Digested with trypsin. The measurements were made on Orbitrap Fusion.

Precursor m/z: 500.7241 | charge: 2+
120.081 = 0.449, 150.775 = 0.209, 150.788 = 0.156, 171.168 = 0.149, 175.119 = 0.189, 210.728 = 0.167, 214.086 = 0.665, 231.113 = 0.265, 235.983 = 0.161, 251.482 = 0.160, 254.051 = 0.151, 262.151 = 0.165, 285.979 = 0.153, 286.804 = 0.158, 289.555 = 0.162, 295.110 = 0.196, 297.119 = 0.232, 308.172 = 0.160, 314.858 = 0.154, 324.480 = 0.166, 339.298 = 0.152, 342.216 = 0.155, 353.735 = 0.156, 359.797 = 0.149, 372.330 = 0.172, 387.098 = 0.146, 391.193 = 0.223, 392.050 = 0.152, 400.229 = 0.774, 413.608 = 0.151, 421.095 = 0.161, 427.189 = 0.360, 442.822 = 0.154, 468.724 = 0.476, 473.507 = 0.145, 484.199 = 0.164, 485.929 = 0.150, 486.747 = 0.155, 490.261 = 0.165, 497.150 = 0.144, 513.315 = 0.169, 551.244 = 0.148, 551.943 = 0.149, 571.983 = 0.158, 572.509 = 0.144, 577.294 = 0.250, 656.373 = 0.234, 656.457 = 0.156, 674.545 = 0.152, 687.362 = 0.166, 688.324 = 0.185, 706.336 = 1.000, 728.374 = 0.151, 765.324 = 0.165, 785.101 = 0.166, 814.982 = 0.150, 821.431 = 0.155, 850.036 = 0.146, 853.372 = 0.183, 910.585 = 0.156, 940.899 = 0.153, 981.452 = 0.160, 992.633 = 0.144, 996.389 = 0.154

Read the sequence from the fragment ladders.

The precursor sits at m/z 500.7241 with charge 2+, so the neutral mass is 999.434 Da.

Stepping through the y ions from the C-terminus, beginning from water plus a proton (19.018):
y1 175.119: +156.101 = R
y2 262.151: +87.032 = S
y3 391.193: +129.042 = E
y4 490.261: +99.068 = V
y5 577.294: +87.033 = S
y6 706.336: +129.042 = E
y7 853.372: +147.036 = M(+15.99)
What remains between the final y ion and the whole peptide (MH+)? 147.07 = F

Matched to FM[+15.9949]ESVESR, 999.433 Da calc.

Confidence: 99%
Ions assigned:
120.081	imm. F
175.119	y1
231.113	b2-64
262.151	y2
295.110	b2
391.193	y3
427.189	y7^2
468.724	precursor-64^2
490.261	y4
577.294	y5
688.324	y6-18
706.336	y6
853.372	y7